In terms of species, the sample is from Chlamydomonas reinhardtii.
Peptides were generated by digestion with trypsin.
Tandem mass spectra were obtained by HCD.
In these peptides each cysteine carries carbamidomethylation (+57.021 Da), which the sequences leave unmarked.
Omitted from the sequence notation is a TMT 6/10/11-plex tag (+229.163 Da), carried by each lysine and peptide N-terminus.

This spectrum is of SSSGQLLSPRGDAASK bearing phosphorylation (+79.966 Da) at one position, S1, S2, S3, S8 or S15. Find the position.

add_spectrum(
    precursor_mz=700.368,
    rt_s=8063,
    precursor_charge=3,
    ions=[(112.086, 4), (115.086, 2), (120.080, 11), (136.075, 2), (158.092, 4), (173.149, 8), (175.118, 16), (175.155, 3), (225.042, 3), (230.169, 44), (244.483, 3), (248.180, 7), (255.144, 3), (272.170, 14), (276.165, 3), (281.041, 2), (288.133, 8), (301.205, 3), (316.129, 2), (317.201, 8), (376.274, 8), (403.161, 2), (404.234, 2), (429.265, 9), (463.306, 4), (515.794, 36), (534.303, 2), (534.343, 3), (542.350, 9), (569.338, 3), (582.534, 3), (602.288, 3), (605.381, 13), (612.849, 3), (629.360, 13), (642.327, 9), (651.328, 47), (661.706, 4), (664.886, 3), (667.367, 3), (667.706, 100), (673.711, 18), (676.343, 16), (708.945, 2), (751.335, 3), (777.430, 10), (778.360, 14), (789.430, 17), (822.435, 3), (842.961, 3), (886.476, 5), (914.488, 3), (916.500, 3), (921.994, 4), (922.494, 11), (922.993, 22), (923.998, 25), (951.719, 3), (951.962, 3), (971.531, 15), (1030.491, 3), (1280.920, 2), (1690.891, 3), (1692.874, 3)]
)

S8 carries the modification: SSSGQLLS(ph)PRGDAASK. Evidence: b5 at 676.343 and b6 at 789.430. Fits S8. Does not fit S3. The site that agrees with b2 at 404.234, b5 at 676.343 and b6 at 789.430 is S8 and not S2. The fragment evidence, b1 at 317.201, b5 at 676.343 and b6 at 789.430, agrees with S8 but not with S1.

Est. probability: 0.99
Peak labels:
112.086: imm R-NH3
230.169: intact tag
317.201: b1
376.274: y1
404.234: b2
463.306: y2
515.794: y8(2+)
534.343: y3
605.381: y4
612.849: b10-H3PO4(2+)
667.706: p-H3PO4(3+)
676.343: b5
777.430: y6
789.430: b6
842.961: y15-H3PO4(2+)
916.500: y7-NH3
971.531: b8-H3PO4